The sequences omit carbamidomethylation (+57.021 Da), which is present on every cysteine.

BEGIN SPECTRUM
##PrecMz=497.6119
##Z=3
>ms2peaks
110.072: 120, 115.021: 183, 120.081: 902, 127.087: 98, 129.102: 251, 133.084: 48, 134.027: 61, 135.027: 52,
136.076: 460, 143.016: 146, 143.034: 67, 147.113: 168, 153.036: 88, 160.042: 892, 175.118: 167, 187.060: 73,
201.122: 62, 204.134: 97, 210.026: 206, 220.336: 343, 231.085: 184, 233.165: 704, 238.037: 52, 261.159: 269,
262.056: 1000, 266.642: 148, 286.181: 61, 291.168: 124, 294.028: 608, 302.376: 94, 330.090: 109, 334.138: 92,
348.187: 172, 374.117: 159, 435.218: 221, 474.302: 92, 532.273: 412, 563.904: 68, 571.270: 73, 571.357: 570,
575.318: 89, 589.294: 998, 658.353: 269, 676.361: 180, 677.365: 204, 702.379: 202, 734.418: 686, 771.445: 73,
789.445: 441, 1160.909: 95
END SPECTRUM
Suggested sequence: KGEFLTLLGPSGSGK
Match probability: 99%
PTMs: none; Formula: C67H111N17O21; Calculated monoisotopic mass: 1489.8140 Da; Error: -0.1 ppm; Cleavages seen: 10 of 14; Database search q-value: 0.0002; Neutral mass: 1489.814 Da; Residues whose order the peaks leave open: K1-L5
Ion assignments:
147.113  y1
204.134  y2
291.168  y3
348.187  y4
435.218  y5
532.273  y6
266.642  y6(2+)
589.294  y7
702.379  y8
575.318  b5
676.361  b6
789.445  b7
129.102  y1-18
658.353  b6-18
771.445  b7-18
334.138  internal GEF
120.081  imm F

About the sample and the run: The digesting enzyme was trypsin. The instrument was Orbitrap Fusion. These are deconvoluted peaks, so an ion of higher charge, the precursor included, can appear at its 1+ m/z.